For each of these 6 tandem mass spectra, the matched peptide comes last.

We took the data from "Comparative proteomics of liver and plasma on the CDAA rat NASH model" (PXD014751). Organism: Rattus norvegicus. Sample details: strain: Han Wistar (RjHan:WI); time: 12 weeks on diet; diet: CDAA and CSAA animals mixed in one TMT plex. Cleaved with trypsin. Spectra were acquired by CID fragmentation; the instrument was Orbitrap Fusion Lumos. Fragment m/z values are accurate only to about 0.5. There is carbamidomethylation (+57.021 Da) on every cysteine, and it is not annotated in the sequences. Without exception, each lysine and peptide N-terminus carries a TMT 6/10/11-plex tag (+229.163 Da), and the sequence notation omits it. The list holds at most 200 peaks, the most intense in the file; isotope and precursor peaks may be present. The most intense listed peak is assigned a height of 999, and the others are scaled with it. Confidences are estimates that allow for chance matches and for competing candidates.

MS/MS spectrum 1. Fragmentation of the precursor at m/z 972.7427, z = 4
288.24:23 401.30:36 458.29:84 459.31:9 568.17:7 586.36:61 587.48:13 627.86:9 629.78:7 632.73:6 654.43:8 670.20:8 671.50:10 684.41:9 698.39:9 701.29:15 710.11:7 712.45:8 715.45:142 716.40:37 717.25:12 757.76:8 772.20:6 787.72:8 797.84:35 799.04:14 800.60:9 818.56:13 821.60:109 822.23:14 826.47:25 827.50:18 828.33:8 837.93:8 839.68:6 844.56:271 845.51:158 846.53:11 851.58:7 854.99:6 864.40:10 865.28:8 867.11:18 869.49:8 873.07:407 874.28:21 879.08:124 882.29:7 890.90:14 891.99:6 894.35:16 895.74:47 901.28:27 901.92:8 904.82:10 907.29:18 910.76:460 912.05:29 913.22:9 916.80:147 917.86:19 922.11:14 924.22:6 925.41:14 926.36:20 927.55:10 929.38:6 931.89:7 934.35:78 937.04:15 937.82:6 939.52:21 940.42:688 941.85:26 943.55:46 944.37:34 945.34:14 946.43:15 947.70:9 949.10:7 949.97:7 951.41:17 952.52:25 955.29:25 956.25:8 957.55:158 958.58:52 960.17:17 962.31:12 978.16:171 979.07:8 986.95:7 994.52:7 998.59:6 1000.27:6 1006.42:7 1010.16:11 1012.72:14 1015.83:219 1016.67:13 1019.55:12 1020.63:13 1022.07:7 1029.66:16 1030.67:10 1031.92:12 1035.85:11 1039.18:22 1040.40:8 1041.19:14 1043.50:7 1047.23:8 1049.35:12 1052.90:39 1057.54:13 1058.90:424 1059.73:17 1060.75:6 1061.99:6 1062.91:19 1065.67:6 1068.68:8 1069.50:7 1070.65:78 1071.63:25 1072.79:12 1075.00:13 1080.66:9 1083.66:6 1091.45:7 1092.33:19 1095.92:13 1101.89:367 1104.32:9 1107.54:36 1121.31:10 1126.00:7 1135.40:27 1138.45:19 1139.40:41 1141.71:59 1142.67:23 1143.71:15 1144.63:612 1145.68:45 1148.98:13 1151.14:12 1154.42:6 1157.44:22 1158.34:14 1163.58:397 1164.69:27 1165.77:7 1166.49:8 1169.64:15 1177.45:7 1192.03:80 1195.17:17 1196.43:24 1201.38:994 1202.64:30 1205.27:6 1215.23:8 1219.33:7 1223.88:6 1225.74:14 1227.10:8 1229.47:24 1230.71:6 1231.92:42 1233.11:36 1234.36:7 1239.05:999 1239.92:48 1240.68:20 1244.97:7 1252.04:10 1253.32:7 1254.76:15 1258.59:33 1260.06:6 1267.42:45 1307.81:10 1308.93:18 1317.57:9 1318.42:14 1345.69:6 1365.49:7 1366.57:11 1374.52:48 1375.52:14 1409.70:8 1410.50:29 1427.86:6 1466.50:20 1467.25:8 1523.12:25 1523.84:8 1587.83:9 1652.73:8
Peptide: SAHLCQPAGIHICDGTEAENAATLALLEEQGLIR
Probability correct: 0.99
Other possibilities: none in contention
Matched peaks: 288.24 (y2) | 401.30 (y3) | 458.29 (y4) | 459.31 (y4 iso1) | 586.36 (y5) | 587.48 (y5 iso1) | 715.45 (y6) | 716.40 (y6 iso1) | 821.60 (b21^3) | 826.47 (y7-H2O) | 844.56 (y7) | 845.51 (y7 iso1) | 879.08 (b23^3) | 916.80 (b24^3) | 939.52 (y8-H2O) | 940.42 (b25^3) | 957.55 (y8) | 958.58 (y8 iso1) | 978.16 (b26^3) | 1015.83 (b27^3) | 1039.18 (b17^2) | 1058.90 (b28^3) | 1070.65 (y9) | 1071.63 (y9 iso1) | 1101.89 (b29^3) | 1107.54 (y21^2) | 1141.71 (y10) | 1142.67 (y10 iso1) | 1144.63 (b30^3) | 1163.58 (b31^3) | 1201.38 (b32^3) | 1239.05 (b33^3)

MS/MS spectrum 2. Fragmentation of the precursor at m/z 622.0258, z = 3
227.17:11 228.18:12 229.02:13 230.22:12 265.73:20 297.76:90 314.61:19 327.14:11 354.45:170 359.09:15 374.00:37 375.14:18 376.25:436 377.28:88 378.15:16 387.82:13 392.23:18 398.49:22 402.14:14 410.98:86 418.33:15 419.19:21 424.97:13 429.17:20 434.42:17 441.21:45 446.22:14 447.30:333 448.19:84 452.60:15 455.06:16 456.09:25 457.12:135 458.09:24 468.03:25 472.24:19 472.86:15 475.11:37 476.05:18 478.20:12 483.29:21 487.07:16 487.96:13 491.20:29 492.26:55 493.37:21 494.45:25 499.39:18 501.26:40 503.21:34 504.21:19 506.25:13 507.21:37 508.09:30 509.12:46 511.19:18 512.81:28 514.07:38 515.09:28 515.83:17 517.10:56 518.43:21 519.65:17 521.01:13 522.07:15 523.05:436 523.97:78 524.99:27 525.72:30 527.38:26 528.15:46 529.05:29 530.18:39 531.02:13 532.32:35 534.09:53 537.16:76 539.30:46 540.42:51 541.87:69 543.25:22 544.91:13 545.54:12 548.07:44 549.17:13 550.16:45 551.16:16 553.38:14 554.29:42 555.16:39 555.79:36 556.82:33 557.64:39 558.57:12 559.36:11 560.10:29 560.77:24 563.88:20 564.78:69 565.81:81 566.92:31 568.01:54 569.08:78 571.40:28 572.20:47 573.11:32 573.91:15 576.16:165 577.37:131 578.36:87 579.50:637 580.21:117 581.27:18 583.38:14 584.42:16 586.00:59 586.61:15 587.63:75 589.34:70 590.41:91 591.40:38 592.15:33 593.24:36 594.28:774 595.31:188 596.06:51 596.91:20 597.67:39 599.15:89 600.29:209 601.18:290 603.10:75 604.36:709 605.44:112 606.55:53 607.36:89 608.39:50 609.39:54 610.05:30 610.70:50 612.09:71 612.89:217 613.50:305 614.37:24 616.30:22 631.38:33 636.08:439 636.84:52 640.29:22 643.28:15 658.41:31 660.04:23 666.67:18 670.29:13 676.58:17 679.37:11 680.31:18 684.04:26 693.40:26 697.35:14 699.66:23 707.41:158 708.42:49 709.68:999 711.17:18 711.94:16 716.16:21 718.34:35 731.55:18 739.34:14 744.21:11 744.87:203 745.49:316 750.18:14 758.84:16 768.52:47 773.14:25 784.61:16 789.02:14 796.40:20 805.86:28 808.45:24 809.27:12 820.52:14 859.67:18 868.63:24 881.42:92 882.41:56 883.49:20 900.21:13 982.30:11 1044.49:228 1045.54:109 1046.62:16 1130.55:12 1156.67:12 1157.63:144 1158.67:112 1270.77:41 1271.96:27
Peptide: ELVFYYLIM[+15.9949]AK
Probability correct: 0.99
Other possibilities: none in contention
Matched peaks: 297.76 (y3^2) | 354.45 (y4^2) | 376.25 (y1) | 377.28 (y1 iso1) | 410.98 (y5^2) | 447.30 (y2) | 448.19 (y2 iso1) | 492.26 (y6^2) | 523.05 (b6^2) | 571.40 (b3) | 579.50 (b7^2) | 594.28 (y3) | 595.31 (y3 iso1) | 636.08 (b8^2) | 707.41 (y4) | 708.42 (y4 iso1) | 709.68 (b9^2) | 718.34 (b4) | 744.87 (b10^2) | 881.42 (b5) | 882.41 (b5 iso1) | 1044.49 (b6) | 1045.54 (b6 iso1) | 1157.63 (b7) | 1158.67 (b7 iso1) | 1270.77 (b8) | 1271.96 (b8 iso1)

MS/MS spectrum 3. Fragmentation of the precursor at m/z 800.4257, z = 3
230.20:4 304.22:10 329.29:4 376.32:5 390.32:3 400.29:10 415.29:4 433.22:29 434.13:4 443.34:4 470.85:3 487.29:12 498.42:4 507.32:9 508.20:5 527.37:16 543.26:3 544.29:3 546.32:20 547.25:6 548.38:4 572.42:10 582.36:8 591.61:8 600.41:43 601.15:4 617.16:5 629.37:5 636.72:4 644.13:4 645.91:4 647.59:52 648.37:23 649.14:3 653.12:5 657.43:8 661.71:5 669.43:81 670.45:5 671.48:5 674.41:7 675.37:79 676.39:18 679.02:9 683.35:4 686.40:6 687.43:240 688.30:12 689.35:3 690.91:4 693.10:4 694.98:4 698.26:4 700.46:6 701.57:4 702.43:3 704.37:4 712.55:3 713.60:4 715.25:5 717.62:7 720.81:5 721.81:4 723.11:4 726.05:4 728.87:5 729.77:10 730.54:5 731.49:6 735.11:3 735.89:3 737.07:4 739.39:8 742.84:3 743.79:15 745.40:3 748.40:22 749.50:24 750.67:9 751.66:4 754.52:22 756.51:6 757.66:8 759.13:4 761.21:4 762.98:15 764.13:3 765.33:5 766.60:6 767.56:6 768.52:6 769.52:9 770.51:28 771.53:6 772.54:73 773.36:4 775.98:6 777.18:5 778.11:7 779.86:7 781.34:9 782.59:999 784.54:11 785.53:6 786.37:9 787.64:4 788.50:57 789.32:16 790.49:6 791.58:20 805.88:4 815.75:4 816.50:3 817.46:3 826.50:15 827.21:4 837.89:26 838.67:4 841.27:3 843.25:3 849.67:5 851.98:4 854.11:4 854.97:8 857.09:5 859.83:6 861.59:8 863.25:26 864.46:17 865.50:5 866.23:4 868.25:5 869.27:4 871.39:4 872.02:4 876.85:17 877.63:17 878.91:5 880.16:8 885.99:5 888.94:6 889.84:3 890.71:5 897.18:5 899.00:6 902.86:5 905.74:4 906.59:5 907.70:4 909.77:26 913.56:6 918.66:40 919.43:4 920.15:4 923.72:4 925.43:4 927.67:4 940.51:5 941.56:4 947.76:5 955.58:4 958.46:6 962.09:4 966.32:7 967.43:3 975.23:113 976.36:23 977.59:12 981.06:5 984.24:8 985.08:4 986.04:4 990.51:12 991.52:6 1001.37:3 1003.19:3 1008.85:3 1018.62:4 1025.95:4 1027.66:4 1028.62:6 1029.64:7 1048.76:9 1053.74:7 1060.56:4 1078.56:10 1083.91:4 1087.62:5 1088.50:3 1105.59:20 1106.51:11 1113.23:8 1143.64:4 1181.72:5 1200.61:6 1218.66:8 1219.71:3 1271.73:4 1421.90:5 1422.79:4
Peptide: MAGSVPPALQLEDLTTLEER
Probability correct: 0.90
Other possibilities: none in contention
Matched peaks: 433.22 (y3) | 434.13 (y3 iso1) | 546.32 (y4) | 547.25 (y4 iso1) | 675.37 (b5) | 676.39 (b5 iso1) | 748.40 (y6) | 754.52 (b6-H2O) | 772.54 (b6) | 773.36 (b6 iso1) | 863.25 (y15^2) | 918.66 (b16-H2O^2) | 975.23 (b17-H2O^2) | 1105.59 (y9) | 1106.51 (y9 iso1)

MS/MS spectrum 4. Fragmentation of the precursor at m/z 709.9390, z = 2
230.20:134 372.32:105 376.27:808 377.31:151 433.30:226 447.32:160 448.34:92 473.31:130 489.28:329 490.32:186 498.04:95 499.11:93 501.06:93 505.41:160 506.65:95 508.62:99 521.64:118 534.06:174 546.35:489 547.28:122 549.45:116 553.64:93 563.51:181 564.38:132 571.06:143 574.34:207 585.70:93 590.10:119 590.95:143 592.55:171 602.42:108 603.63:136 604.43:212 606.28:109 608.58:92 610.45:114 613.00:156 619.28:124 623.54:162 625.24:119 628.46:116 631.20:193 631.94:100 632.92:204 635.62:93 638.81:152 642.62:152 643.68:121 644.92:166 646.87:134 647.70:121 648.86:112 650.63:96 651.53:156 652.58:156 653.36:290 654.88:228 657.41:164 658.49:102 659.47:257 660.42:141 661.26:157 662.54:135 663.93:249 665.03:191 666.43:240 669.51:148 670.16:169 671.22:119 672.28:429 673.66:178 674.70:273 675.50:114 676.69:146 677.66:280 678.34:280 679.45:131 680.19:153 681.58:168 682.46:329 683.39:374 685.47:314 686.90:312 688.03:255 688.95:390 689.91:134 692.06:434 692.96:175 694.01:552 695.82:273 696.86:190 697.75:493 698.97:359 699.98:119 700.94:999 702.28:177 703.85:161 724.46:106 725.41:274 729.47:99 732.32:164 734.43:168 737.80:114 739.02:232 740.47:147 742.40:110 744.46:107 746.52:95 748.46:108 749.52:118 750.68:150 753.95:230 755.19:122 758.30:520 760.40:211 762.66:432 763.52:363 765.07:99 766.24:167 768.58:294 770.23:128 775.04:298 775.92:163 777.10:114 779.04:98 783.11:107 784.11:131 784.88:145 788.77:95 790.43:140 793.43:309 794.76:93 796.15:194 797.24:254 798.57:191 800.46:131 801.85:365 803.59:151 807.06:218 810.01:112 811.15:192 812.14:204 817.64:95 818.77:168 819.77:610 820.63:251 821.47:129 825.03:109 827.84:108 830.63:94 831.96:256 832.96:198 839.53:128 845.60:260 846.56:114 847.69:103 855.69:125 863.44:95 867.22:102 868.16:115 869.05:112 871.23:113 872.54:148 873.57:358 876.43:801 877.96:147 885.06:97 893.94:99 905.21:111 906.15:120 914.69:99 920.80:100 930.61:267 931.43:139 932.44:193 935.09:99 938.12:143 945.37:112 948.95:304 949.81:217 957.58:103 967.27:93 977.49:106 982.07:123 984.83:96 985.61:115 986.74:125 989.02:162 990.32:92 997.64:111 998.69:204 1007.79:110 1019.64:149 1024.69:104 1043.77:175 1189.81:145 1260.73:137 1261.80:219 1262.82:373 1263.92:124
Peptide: GLSSWLGLK
Probability correct: 0.90
Other possibilities: none in contention
Matched peaks: 372.32 (a2) | 376.27 (y1) | 377.31 (y1 iso1) | 489.28 (y2) | 546.35 (y3) | 547.28 (y3 iso1) | 574.34 (b4) | 659.47 (y4) | 660.42 (y4 iso1) | 700.94 (prec-H2O^2) | 760.40 (b5) | 845.60 (y5) | 846.56 (y5 iso1) | 873.57 (b6) | 930.61 (b7) | 931.43 (b7 iso1) | 932.44 (y6) | 1019.64 (y7)

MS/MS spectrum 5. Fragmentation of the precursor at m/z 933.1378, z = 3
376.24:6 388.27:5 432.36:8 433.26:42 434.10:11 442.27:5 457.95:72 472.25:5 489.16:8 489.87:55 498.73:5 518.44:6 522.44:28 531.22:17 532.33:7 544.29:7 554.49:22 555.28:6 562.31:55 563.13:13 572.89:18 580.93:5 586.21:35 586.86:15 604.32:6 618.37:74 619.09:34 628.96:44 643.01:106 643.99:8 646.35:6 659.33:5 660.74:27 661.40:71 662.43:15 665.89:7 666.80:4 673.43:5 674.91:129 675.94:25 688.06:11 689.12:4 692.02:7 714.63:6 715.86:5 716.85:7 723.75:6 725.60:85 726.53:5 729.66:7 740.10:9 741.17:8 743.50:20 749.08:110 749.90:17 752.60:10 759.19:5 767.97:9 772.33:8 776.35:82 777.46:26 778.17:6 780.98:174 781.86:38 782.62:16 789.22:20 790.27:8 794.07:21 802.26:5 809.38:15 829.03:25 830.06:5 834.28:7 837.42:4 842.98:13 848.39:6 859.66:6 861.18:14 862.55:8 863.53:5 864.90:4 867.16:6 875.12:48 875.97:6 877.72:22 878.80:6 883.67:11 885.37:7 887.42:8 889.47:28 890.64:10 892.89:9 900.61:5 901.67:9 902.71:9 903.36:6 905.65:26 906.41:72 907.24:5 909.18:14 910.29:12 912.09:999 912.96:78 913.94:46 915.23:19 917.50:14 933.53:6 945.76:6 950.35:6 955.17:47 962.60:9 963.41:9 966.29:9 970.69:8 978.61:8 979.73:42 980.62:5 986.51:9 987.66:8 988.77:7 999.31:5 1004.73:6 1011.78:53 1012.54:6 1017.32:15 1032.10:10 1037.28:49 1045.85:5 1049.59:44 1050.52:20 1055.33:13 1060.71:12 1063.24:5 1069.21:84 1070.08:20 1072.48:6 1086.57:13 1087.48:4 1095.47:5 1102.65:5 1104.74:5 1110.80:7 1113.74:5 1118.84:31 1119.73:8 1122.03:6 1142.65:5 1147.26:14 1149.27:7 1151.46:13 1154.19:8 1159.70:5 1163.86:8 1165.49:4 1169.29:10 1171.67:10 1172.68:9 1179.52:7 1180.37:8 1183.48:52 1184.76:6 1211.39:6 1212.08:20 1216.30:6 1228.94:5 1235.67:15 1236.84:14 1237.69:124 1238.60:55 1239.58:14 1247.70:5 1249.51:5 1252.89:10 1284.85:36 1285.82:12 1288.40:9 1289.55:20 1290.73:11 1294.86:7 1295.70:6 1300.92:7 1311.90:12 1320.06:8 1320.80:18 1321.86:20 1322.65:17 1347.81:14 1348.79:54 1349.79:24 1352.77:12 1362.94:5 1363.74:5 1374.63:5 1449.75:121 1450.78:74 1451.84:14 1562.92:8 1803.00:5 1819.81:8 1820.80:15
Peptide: M[+15.9949]EKDEQIPDGMCIDVEGK
Probability correct: 0.99
Other possibilities: none in contention
Matched peaks: 433.26 (y2) | 434.10 (y2 iso1) | 489.87 (b4^2) | 554.49 (b5^2) | 562.31 (y3) | 563.13 (y3 iso1) | 618.37 (b6^2) | 661.40 (y4) | 662.43 (y4 iso1) | 674.91 (b7^2) | 725.60 (y11^2) | 776.35 (y5) | 777.46 (y5 iso1) | 780.98 (b9^2) | 875.12 (b11^2) | 889.47 (y6) | 890.64 (y6 iso1) | 955.17 (b12^2) | 1011.78 (b13^2) | 1049.59 (y7) | 1050.52 (y7 iso1) | 1069.21 (b14^2) | 1118.84 (b15^2) | 1237.69 (y9) | 1238.60 (y9 iso1) | 1348.79 (b7) | 1349.79 (b7 iso1) | 1449.75 (y11) | 1450.78 (y11 iso1)

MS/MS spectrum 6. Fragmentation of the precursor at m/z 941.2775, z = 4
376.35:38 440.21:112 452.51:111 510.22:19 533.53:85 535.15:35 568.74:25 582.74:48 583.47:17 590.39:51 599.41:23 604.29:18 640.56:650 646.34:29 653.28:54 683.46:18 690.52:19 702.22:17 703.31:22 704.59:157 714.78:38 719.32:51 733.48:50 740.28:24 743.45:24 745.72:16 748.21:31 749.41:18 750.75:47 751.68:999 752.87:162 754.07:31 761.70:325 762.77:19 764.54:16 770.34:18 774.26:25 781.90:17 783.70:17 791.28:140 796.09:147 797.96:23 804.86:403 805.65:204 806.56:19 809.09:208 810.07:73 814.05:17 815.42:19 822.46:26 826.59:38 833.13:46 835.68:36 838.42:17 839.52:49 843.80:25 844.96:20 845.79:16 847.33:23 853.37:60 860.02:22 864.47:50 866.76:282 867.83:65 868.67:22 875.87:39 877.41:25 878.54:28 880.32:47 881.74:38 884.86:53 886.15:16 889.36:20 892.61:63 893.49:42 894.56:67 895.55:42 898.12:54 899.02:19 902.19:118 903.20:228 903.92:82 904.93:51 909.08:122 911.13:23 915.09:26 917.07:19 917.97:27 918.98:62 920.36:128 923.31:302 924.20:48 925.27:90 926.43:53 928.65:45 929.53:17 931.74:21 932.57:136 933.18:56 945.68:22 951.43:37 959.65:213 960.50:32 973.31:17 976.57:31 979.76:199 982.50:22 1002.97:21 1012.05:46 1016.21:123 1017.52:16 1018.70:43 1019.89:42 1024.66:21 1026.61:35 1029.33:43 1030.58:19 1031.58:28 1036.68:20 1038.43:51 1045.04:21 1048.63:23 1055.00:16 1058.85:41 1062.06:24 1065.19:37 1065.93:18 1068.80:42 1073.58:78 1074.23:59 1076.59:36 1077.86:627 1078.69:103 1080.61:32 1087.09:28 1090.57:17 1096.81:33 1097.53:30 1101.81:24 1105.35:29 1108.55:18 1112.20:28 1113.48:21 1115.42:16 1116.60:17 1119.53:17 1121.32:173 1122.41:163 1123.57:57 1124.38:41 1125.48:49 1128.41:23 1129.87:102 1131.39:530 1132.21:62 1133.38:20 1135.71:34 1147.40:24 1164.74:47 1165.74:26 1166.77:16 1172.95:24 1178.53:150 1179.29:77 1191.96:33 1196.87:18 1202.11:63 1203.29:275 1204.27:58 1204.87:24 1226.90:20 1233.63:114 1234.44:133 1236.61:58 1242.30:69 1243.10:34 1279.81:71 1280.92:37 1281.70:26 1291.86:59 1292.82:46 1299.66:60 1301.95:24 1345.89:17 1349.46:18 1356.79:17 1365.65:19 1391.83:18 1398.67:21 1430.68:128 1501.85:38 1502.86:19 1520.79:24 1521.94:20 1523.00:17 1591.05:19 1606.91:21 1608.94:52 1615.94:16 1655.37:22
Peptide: YKEWVDQNSPVLLDDPILCDVAKK
Probability correct: 0.99
Other possibilities: none in contention
Matched peaks: 440.21 (b3^2) | 452.51 (y4^2) | 533.53 (b4^2) | 640.56 (b6^2) | 704.59 (b7^2) | 751.68 (y9^2) | 761.70 (b8^2) | 804.86 (b9^2) | 809.09 (y10^2) | 866.76 (y19^3 or y11^2) | 923.31 (y12^2) | 959.65 (b12^2) | 979.76 (y13^2) | 1016.21 (b13^2) | 1077.86 (y15^2) | 1121.32 (y16^2) | 1129.87 (b23^3) | 1131.39 (b15^2) | 1178.53 (y6) | 1233.63 (y18-NH3^2 or y18-H2O^2) | 1430.68 (b20^2) | 1501.85 (y9) | 1502.86 (y9 iso1)